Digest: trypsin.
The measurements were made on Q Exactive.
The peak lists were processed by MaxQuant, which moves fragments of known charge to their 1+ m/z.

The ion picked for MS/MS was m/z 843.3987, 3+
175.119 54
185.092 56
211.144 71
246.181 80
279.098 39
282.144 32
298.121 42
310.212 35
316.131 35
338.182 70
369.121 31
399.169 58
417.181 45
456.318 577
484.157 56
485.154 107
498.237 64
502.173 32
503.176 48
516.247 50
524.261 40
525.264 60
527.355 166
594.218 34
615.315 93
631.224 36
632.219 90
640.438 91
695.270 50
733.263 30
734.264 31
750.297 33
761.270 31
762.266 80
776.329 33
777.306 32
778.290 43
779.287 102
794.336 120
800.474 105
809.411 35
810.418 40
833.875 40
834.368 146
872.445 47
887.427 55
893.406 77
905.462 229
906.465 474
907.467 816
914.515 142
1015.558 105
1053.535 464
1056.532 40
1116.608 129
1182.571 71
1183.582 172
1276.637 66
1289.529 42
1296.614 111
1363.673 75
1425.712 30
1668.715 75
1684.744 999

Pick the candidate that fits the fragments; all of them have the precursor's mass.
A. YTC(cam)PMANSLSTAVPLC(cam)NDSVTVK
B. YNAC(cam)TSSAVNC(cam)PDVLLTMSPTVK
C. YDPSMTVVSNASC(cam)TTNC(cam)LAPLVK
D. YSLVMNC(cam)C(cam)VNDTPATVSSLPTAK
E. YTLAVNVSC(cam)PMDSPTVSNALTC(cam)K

Option C, YDPSMTVVSNASC(cam)TTNC(cam)LAPLVK.

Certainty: 0.99
Identified fragments:
  246.181 y2
  279.098 b2
  298.121 PSM-H2O internal
  310.212 PLV internal
  316.131 PSM internal
  417.181 PSMT internal
  456.318 y4
  516.247 PSMTV internal
  527.355 y5
  594.218 b5
  615.315 PSMTVV internal
  640.438 y6
  695.270 b6
  776.329 b7-H2O
  794.336 b7
  800.474 y7
  893.406 b8
  914.515 y8
  1015.558 y9
  1116.608 y10
  1276.637 y11
  1363.673 y12